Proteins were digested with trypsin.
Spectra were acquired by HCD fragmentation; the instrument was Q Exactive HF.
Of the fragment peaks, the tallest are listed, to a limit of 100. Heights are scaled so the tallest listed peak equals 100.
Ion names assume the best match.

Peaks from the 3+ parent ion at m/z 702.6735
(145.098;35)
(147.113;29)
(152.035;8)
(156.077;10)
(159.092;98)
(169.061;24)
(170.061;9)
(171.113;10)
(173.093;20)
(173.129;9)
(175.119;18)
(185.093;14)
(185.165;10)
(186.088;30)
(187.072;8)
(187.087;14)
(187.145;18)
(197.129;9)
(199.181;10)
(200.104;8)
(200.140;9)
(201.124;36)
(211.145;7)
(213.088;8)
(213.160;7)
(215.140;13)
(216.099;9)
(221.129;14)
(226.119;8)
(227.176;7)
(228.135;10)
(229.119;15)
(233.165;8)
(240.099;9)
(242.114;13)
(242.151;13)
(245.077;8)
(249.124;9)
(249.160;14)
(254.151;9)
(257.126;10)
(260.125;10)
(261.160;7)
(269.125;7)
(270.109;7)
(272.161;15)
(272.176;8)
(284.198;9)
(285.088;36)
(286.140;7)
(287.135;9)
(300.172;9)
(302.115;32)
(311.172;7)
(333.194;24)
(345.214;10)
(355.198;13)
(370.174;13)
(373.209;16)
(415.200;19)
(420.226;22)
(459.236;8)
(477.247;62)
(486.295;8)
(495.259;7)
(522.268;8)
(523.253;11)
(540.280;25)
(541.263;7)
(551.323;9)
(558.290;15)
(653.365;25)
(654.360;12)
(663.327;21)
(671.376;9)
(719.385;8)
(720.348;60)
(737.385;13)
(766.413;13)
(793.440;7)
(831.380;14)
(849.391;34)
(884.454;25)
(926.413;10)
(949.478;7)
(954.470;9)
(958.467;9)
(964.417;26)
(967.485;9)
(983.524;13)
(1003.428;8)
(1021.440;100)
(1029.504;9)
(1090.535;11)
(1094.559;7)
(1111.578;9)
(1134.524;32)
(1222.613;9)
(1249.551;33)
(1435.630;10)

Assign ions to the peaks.
y1 +K 147.113, y2 +W 333.194, y3 +S 420.226, y4 +G 477.247, y5 +W 663.327, y6 +G 720.348, y7 +E 849.391, y8 +D 964.417, y9 +G 1021.440, y10 +L 1134.524, y11 +D 1249.551, y12 +W 1435.630, b2 +GQ 186.088, b3 +T 287.135, b6 +TGL 558.290, b7 +I 671.376, y4-H2O 459.236, y7-H2O 831.380, y9-H2O 1003.428, b2-NH3 169.061, b3-H2O 269.125, b3-NH3 270.109, b4-H2O 370.174, b6-H2O 540.280, b6-NH3 541.263, b7-H2O 653.365, b9-H2O 954.470, int(GL) 171.113, int(EG) 187.072, int(LI-CO) 199.181, int(DL-CO) 201.124, int(LI) 227.176, int(DL) 229.119, int(TTG-H2O) 242.114, int(DE) 245.077, int(TGL-H2O) 254.151, int(TTG) 260.125, int(TGL) 272.161, int(IW-CO) 272.176, int(GLI) 284.198, int(DLG) 286.140, int(IW) 300.172, int(WD) 302.115, int(TTGL) 373.209, int(IWD) 415.200, W immonium 159.092

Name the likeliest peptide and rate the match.
GQTTGLIWDLGDEGWGSWK
Confidence: 99%

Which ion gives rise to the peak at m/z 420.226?
The peak at m/z 420.226 comes from y3, that is, the last 3 residues (SWK), charge 1+.

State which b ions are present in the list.
b2, b3, b6 and b7.